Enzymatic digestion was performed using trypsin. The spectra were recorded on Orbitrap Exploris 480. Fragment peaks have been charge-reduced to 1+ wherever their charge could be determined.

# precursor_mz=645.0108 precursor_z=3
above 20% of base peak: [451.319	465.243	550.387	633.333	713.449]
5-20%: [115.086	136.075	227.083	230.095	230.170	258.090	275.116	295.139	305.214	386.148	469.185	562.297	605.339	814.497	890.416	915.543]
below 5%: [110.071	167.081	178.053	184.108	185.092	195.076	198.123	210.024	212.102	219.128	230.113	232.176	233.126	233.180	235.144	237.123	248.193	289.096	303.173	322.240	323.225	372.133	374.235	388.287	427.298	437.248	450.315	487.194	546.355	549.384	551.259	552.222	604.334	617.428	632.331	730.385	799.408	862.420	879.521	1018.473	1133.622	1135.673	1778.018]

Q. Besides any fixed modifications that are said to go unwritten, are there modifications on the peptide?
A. Yes, as follows: a TMTpro tag on the N-terminus, carbamidomethylation on C1, carbamidomethylation on C5 and a TMTpro tag on K11.

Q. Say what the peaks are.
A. 451.319 -> y1+ +K[TMTpro], 550.387 -> y2+ +V, 713.449 -> y3+ +Y, 814.497 -> y4+ +T, 915.543 -> y5+ +T, 465.243 -> b1+ +[TMTpro]-C[Carbamidomethyl], 562.297 -> b2+ +P, 633.333 -> b3+ +A, 730.385 -> b4+ +P, 890.416 -> b5+ +C[Carbamidomethyl], 1018.473 -> b6+ +Q, 437.248 -> a1+, 605.339 -> a3+, 862.420 -> a5+, 212.102 -> int. QT-H2O, 230.095 -> int. PC[Carbamidomethyl]-CO, 230.113 -> int. QT, 258.090 -> int. PC[Carbamidomethyl], 289.096 -> int. C[Carbamidomethyl]Q, 386.148 -> int. PC[Carbamidomethyl]Q, 487.194 -> int. PC[Carbamidomethyl]QT, 136.075 -> imm Y, 305.214 -> whole tag

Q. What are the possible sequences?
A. [TMTpro]-C[Carbamidomethyl]PAPC[Carbamidomethyl]QTTYVK[TMTpro] (prob. 99%)

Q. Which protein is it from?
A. KPRP N-terminal and LCE C-terminal like protein (Kplce, F1M6N0), residues 92 to 102.

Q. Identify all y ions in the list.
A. y1, y2, y3, y4 and y5.

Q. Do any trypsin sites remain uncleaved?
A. No, none.

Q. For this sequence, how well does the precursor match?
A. With a calculated m/z of 645.0104, the error comes to +0.6 ppm.